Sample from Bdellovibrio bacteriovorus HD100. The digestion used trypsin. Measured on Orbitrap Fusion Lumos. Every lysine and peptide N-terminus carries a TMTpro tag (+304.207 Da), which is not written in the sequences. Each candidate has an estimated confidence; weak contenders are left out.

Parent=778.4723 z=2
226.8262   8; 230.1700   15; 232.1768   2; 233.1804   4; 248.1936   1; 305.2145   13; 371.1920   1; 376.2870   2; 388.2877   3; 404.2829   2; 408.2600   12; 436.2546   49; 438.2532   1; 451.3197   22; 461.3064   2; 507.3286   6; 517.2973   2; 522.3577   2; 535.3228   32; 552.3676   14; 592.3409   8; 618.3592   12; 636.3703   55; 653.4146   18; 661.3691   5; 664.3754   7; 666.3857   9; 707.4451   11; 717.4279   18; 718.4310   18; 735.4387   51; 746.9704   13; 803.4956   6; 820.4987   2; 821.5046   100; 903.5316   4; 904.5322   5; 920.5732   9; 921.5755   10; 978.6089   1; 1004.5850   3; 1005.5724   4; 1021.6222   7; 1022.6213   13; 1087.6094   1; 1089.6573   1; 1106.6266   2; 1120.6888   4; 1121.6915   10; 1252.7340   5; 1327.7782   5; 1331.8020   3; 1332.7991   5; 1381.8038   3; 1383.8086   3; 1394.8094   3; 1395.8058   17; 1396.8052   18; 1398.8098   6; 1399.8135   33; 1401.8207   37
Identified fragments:
m/z 451.3197: y1 +K
m/z 552.3676: y2 +T
m/z 653.4146: y3 +T
m/z 821.5046: y5 +PA
m/z 920.5732: y6 +V
m/z 1021.6222: y7 +T
m/z 1120.6888: y8 +V
m/z 436.2546: b1 +M
m/z 535.3228: b2 +V
m/z 636.3703: b3 +T
m/z 735.4387: b4 +V
m/z 903.5316: b6 +PA
m/z 1004.5850: b7 +T
m/z 803.4956: y5-H2O
m/z 618.3592: b3-H2O
m/z 717.4279: b4-H2O
m/z 1087.6094: b8-H2O
m/z 408.2600: a1
m/z 507.3286: a2
m/z 707.4451: a4
m/z 371.1920: internal-PATT
m/z 305.2145: whole tag
m/z 921.5755: y6 M+1
Proposed peptides:
1. MVTVPATTK (prob. 99%)
Chemical formula: C57[13C]14H124N12[15N]4O19S
Calculated monoisotopic mass: 1554.9300 Da
Mass error: +0.0 ppm
Explained intensity: 62%
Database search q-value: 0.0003
Protein match: Uncharacterized protein (Bd1904, Q6MLV0)
Protein positions: 108-116
Species: Bdellovibrio bacteriovorus
Order not shown by the fragments: P5-A6